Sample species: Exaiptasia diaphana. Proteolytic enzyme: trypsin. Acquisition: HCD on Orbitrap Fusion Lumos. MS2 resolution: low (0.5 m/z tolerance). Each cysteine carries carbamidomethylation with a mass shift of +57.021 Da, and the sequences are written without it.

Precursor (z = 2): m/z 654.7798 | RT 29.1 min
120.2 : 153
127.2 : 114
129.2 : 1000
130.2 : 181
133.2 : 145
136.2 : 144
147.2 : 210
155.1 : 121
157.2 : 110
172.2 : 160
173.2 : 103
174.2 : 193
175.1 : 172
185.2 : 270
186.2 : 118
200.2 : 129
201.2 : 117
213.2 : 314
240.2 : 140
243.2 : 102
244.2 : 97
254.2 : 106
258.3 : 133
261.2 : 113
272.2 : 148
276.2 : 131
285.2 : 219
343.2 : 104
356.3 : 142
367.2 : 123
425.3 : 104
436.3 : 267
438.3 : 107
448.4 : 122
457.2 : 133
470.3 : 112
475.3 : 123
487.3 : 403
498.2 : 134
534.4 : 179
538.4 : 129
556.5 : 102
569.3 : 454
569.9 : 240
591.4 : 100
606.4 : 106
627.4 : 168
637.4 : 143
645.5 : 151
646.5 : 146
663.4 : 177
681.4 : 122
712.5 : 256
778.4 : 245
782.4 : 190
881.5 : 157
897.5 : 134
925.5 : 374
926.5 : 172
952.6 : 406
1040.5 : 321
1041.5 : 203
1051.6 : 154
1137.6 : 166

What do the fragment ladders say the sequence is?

For precursor m/z 654.7798 and charge 2+: neutral mass 1307.545 Da.

With water plus a proton (19.018) as the starting point, the y ladder from the C-terminus reads:
y1 147.2: +128.2 = K/Q
y2 276.2: +129.0 = E
y3 436.3: +160.1 = C(+57.02)
y5 663.4: +227.1 = a gap that fits A + R, or K/Q + V, or L/I + N (order open)
y6 778.4: +115.0 = D
y7 925.5: +147.1 = F
y8 1040.5: +115.0 = D
y9 1137.6: +97.1 = P
Going from the last y ion to the whole peptide (MH+): 171.0 = a gap that fits G + N (order open)

So far the sequence reads <171.0>PDFD<227.1>CE(K/Q), with masses in place of the unread parts.

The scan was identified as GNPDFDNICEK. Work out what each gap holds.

- GN: calculated 171.064, observed 171.0
- NI: calculated 227.127, observed 227.1
Whole peptide: calculated 1307.545 Da, measured 1307.545.

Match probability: 0.99
Peak identities: 120.2: immonium F; 129.2: y1-H2O; 147.2: y1; 155.1: b2-NH3; 172.2: b2; 258.3: y2-H2O; 276.2: y2; 356.3: a4; 367.2: b4-NH3; 436.3: y3; 569.3: y9²⁺; 663.4: y5; 778.4: y6; 925.5: y7; 926.5: y7 13C; 1040.5: y8; 1041.5: y8 13C; 1137.6: y9